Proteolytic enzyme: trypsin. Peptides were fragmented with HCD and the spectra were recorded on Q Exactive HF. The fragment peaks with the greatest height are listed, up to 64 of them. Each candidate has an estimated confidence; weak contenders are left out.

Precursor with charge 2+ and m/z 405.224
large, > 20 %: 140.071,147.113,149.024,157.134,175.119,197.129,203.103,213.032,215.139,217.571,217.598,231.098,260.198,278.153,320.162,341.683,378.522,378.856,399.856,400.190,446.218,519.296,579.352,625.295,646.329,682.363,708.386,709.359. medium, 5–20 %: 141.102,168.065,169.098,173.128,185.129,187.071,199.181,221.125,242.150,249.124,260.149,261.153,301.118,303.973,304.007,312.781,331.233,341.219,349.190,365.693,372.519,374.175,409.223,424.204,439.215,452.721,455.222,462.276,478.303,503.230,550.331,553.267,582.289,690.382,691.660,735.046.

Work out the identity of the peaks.
147.113 is y1, 203.103 is a2, 231.098 is b2, 260.198 is y2, 320.162 is internal TFA, 331.233 is y3, 478.303 is y4, 579.352 is y5, 690.382 is y6-H2O

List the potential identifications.
  TETFAIK | 0.99

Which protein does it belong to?
Roundabout guidance receptor 1 (ROBO1, A0AAA9SYD9), residues 619 to 625.